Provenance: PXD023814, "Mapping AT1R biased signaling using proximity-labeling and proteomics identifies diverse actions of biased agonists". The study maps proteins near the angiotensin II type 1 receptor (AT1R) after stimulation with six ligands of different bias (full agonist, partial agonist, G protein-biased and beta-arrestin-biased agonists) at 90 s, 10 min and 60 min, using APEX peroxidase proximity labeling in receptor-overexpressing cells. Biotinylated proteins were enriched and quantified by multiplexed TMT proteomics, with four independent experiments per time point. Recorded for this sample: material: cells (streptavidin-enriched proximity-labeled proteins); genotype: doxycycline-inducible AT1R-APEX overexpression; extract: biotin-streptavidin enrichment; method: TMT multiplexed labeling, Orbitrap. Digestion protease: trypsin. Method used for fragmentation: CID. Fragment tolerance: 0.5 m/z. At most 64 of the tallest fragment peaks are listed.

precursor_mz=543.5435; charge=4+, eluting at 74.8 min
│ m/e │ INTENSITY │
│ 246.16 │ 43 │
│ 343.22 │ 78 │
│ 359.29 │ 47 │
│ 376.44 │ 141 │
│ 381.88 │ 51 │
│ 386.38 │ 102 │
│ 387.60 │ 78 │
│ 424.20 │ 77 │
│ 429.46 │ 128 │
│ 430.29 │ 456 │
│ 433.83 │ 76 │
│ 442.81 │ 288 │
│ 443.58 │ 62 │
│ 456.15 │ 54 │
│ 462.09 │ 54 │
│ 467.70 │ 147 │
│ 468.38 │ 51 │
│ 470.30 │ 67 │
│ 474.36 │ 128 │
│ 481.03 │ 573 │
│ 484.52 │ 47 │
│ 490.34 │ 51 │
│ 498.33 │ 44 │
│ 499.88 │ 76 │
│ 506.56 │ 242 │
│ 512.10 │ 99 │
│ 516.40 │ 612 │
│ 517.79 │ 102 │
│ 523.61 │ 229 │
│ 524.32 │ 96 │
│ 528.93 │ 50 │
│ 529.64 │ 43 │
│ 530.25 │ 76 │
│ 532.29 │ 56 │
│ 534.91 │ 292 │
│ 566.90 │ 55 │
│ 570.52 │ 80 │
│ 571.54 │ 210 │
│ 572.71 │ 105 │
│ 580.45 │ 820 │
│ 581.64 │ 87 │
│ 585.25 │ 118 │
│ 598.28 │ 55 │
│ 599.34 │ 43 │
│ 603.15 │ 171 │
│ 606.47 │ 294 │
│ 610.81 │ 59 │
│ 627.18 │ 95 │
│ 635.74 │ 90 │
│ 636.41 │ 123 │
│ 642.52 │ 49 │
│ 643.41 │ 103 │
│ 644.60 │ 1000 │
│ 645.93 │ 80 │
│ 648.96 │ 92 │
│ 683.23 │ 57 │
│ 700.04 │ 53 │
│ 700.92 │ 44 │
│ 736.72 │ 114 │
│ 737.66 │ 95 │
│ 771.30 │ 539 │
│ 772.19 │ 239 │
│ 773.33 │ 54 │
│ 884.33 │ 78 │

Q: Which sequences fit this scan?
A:
* LNDLEDALQQAK(+229.16)EDLAR | 0.99

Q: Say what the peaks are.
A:
246.16,y2
343.22,b3
359.29,y3
430.29,y9+++
442.81,b8++
467.70,y10+++
474.36,y4
481.03,y6++
516.40,y7++
580.45,y8++
585.25,b5
603.15,y5
606.47,b11++
644.60,y9++
648.96,y15+++
683.23,b6-NH3
736.72,y11++
771.30,b7
772.19,b7 isotope
884.33,b8

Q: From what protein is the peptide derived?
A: Keratin, type II cytoskeletal 1 (KRT1, P04264), residues 444 to 460.

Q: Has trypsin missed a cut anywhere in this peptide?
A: It contains 1, located after K12.